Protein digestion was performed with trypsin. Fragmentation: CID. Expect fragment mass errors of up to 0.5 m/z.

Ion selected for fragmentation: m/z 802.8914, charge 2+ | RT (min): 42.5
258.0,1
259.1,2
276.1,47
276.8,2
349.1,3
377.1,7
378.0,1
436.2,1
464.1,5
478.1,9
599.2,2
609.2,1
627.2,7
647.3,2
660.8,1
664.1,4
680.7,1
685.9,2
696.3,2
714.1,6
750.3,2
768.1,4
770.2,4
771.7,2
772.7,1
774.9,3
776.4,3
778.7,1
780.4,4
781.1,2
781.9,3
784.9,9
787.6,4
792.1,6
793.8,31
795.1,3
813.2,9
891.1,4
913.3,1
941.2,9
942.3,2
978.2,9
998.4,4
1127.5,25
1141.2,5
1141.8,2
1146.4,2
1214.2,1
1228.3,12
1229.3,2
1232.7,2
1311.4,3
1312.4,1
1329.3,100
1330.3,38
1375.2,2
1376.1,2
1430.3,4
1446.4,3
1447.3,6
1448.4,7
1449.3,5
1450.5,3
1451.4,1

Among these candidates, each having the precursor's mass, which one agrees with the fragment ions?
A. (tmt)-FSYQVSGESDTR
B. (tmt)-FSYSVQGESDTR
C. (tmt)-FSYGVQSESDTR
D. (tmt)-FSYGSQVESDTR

Select B ((tmt)-FSYSVQGESDTR). Matched fragment ions of the b and y series: 15 for A, 19 for B, 13 for C and 14 for D.

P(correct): 99%
Interpreted peaks:
y2	276.1
y4	478.1
y6	664.1
y7	792.1
y8	891.1
y9	978.2
y10	1141.2
y11	1228.3
b1	377.1
b2	464.1
b3	627.2
b4	714.1
b5	813.2
b6	941.2
b7	998.4
b8	1127.5
b10	1329.3
b11	1430.3
b4-H2O	696.3
b5-H2O	795.1
b10-H2O	1311.4
a1	349.1
a3	599.2
precursor-H2O(2+)	793.8
b1 isotope	378.0
b6 isotope	942.3
y11 isotope	1229.3
b10 isotope	1330.3